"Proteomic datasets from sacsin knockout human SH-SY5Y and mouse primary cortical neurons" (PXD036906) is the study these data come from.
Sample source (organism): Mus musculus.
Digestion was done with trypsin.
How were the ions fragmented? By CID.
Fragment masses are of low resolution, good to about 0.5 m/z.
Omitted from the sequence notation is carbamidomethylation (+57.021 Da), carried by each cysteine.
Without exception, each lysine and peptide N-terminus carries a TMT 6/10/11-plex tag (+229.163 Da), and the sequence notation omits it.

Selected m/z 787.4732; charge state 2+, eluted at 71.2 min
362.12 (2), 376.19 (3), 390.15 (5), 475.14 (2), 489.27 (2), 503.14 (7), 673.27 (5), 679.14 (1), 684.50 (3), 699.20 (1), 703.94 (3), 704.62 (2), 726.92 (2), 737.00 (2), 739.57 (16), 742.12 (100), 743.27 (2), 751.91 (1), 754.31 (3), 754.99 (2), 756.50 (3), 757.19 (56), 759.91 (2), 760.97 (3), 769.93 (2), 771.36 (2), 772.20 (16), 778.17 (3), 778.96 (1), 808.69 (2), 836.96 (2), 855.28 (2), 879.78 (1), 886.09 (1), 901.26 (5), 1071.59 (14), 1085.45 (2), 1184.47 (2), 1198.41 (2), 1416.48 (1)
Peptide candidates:
  CIPVSDLALK (0.99)
Elemental formula: C65[13C]8H126N14[15N]2O19S
Error: +0.2 ppm
Explained intensity: 17%
Source protein: Solute carrier family 49 member 4 (Slc49a4, Q8BFQ6)
Residues: 135-144
Order not fixed by the main ion series: P3-D6, L7-A8
Fragment matches: 1071.59 = y8+, 503.14 = b2+, 901.26 = b6+, 673.27 = y4+, 390.15 = b1+, 376.19 = y1+, 771.36 = y5-NH3+, 489.27 = y2+, 475.14 = a2+, 1085.45 = b8+, 362.12 = a1+